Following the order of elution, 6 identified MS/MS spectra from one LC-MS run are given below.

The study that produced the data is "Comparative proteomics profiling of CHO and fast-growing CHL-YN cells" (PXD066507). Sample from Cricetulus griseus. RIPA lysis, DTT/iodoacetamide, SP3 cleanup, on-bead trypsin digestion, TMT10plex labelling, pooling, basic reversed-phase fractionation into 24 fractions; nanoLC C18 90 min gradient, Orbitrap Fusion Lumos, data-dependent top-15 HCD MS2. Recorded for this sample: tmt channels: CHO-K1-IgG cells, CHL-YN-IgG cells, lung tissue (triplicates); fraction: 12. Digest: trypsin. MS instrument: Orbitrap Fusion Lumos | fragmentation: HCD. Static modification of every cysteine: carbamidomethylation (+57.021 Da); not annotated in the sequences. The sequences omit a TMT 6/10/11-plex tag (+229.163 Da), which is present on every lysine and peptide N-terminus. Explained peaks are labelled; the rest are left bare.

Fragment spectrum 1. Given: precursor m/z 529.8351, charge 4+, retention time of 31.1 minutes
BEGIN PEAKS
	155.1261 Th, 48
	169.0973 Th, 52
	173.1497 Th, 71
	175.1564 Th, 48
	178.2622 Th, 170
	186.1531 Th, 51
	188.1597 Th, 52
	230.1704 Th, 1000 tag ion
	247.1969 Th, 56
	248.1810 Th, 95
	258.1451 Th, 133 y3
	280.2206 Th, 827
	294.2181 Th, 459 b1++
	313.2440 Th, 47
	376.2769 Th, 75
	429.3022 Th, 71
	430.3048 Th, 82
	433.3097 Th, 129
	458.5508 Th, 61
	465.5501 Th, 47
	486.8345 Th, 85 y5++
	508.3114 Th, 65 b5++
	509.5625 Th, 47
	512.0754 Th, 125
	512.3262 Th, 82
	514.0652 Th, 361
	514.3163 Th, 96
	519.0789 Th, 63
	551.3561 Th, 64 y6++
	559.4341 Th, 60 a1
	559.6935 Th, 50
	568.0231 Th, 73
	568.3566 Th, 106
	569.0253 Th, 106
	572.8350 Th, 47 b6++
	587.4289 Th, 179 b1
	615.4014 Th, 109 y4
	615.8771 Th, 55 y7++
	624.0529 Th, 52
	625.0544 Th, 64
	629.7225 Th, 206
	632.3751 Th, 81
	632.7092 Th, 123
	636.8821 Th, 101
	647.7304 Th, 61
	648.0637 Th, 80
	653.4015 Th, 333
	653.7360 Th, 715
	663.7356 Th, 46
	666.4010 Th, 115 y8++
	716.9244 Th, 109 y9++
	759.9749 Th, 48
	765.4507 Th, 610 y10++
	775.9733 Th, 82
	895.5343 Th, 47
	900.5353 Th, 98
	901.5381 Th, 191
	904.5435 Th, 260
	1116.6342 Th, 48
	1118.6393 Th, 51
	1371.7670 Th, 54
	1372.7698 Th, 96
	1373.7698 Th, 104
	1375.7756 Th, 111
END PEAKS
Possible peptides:
* KPTTEEKKPAA (99%)
Monoisotopic mass: 2115.3075 Da; Intensity explained: 33%

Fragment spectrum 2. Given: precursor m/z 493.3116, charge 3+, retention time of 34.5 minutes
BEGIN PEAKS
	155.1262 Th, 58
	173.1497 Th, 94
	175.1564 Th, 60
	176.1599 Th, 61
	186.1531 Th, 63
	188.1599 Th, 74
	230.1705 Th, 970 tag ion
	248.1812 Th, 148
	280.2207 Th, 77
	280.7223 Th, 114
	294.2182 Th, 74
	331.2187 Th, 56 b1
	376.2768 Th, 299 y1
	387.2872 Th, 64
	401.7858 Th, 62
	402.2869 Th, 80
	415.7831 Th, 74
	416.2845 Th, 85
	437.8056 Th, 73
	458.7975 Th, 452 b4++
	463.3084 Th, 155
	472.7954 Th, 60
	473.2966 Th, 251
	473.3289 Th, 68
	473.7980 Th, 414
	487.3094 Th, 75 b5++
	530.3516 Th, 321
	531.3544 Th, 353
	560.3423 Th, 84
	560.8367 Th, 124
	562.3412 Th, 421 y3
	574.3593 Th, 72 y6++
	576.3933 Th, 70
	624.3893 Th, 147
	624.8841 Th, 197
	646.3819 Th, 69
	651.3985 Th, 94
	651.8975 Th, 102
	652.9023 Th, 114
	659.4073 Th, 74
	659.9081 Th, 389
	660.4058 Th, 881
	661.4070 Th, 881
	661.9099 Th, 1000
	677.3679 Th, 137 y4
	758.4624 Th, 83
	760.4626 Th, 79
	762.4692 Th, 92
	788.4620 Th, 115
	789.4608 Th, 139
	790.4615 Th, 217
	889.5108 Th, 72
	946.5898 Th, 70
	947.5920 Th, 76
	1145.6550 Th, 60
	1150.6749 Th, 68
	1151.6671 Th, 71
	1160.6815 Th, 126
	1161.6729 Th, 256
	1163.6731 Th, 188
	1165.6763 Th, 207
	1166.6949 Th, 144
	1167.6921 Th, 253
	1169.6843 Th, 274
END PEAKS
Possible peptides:
* TKLDGEK (90%)
Monoisotopic mass: 1476.9120 Da; Intensity explained: 20%

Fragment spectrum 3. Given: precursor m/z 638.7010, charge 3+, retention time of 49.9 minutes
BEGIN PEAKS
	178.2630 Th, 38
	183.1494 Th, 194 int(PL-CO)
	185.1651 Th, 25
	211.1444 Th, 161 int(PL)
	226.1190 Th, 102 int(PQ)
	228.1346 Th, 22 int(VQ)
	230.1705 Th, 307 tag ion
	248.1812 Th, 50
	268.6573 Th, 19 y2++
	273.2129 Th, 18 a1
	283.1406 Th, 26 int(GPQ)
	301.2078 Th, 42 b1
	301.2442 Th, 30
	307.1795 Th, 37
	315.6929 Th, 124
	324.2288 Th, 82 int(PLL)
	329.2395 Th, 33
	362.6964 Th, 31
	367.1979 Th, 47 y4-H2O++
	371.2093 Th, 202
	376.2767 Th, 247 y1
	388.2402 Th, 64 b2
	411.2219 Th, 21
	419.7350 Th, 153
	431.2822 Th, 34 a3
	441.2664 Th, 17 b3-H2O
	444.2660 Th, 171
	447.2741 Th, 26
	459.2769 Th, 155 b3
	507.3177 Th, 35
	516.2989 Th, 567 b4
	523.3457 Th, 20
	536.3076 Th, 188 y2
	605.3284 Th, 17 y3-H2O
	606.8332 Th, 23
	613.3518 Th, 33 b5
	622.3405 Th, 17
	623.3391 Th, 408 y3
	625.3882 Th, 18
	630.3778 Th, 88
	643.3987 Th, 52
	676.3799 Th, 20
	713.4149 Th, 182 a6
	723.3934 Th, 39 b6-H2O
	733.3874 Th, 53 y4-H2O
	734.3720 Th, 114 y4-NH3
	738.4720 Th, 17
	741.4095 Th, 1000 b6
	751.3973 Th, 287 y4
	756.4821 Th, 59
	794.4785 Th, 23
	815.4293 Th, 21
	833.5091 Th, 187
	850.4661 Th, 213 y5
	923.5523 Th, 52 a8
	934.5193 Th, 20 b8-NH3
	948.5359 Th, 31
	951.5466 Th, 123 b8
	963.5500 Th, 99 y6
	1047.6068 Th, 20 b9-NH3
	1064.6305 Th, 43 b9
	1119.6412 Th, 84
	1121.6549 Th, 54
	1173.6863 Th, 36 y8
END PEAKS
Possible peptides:
* ASAGPQPLLVQSCK (99%)
Monoisotopic mass: 1913.0810 Da; Intensity explained: 75%

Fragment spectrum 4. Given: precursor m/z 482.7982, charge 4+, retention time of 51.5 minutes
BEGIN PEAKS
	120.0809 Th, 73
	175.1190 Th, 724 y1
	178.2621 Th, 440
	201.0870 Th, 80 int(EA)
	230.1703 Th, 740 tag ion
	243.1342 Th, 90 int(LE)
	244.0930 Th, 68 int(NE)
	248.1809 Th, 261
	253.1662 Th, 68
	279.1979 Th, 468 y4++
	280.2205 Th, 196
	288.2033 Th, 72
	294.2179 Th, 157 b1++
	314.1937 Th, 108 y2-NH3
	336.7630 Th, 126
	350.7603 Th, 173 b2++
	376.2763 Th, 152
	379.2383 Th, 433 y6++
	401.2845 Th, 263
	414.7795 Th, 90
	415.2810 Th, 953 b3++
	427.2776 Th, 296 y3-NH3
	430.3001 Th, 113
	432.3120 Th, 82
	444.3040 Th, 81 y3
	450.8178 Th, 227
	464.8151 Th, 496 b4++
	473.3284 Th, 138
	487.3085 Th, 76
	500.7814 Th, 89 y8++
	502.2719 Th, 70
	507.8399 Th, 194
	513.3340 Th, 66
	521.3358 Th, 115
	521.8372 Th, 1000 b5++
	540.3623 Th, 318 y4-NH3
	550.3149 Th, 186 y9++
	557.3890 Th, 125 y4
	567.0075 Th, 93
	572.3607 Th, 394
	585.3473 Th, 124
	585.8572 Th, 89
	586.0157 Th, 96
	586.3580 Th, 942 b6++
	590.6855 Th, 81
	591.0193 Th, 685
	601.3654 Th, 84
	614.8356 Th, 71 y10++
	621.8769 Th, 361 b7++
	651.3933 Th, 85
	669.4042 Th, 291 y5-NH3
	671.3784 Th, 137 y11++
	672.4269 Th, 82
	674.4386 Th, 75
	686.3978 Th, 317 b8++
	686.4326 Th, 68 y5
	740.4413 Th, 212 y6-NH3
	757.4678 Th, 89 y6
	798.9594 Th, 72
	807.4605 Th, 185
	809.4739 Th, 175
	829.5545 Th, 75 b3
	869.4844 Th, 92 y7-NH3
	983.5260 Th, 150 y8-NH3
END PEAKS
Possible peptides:
* KLEVNEAELLRR (99%)
Monoisotopic mass: 1927.1620 Da; Intensity explained: 65%; Protein match: Caveolae associated 1 (Cavin1, G3HLX0)

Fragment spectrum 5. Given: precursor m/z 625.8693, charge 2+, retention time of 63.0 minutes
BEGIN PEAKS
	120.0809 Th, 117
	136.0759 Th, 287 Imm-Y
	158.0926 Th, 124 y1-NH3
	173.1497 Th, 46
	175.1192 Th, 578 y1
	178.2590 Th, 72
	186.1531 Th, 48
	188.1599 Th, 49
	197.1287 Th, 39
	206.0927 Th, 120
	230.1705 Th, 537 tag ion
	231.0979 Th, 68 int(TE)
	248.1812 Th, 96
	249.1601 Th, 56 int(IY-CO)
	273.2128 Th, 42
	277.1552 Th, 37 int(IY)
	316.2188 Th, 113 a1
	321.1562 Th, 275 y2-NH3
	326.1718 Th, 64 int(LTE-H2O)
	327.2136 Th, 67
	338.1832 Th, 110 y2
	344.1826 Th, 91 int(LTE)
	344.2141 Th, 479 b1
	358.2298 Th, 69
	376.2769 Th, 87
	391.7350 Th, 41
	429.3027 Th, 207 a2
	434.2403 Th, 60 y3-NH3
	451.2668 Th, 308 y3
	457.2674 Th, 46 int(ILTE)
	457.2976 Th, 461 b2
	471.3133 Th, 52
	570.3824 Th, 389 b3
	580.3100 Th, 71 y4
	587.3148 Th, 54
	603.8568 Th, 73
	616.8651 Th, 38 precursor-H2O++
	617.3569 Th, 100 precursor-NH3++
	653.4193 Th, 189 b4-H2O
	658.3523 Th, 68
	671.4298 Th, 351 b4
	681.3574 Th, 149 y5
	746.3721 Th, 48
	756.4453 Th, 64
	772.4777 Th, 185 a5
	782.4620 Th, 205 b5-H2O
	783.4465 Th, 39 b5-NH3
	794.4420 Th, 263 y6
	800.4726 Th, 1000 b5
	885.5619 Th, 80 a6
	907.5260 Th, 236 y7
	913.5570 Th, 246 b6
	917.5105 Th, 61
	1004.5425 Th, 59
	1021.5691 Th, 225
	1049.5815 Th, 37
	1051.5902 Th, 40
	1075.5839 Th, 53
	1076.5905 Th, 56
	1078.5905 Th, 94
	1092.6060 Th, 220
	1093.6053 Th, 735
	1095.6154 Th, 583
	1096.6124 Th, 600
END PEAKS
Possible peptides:
* NILTEIYR (99%)
Monoisotopic mass: 1249.7233 Da; Intensity explained: 65%

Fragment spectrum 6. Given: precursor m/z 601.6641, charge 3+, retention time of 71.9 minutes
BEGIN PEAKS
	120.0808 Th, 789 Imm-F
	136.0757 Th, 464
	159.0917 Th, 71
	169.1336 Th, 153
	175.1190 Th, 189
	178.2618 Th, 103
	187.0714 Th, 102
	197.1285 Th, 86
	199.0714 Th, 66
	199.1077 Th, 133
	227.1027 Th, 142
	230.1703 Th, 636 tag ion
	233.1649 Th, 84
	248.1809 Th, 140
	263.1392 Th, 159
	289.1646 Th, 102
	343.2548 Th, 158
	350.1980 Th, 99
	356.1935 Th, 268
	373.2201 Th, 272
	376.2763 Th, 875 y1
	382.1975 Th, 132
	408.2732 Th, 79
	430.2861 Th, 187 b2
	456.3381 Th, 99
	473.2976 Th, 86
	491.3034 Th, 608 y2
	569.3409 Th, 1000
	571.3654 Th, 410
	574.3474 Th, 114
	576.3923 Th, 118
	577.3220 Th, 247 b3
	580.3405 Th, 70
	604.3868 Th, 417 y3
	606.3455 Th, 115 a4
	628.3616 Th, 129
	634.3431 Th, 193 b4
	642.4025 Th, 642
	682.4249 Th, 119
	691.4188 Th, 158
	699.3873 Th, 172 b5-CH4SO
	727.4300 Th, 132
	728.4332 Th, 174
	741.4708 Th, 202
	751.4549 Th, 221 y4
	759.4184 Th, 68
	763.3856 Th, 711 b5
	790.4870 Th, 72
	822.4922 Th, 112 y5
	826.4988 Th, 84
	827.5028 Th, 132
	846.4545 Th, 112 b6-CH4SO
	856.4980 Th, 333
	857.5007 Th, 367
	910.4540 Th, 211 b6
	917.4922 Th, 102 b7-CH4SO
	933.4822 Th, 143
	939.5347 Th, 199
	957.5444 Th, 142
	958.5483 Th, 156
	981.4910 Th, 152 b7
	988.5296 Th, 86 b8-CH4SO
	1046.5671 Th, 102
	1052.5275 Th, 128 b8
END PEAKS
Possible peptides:
* TVM(ox)GEFAAFLDK (99%)
Monoisotopic mass: 1801.9690 Da; Intensity explained: 42%
Likely co-fragmented peptide: LLDAVDTYIPVPTR, 3+, precursor 601.35. Ions: y1 175.1190, y3 373.2201, b2 456.3381, y5 569.3409, b3 571.3654, b4 642.4025, y6 682.4249, b5 741.4708, b6 856.4980, b7 957.5444